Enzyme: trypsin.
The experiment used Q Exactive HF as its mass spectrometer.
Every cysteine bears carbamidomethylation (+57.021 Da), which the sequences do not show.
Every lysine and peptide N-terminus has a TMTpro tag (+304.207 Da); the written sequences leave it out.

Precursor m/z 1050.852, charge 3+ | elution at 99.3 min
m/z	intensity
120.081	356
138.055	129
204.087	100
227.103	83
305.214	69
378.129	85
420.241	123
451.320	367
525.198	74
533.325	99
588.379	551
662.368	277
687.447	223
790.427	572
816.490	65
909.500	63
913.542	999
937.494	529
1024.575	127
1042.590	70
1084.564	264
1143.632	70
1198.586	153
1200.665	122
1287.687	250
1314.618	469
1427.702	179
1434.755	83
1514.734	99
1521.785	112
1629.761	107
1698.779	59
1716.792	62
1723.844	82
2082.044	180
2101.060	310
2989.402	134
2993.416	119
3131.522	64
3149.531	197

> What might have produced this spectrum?
DLEQFFDDLSDSFSGTEPEVHK (99%)

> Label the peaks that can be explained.
451.320 -> y1, 588.379 -> y2, 687.447 -> y3, 816.490 -> y4, 913.542 -> y5, 1042.590 -> y6, 1143.632 -> y7, 1200.665 -> y8, 1287.687 -> y9, 1434.755 -> y10, 1521.785 -> y11, 1723.844 -> y13, 420.241 -> b1, 533.325 -> b2, 662.368 -> b3, 790.427 -> b4, 937.494 -> b5, 1084.564 -> b6, 1314.618 -> b8, 1427.702 -> b9, 1514.734 -> b10, 1629.761 -> b11, 1716.792 -> b12, 1024.575 -> y6-H2O, 1698.779 -> b12-H2O, 909.500 -> a5, 227.103 -> internal-EP, 378.129 -> internal-FDD, 525.198 -> internal-FFDD, 120.081 -> immonium F, 305.214 -> whole tag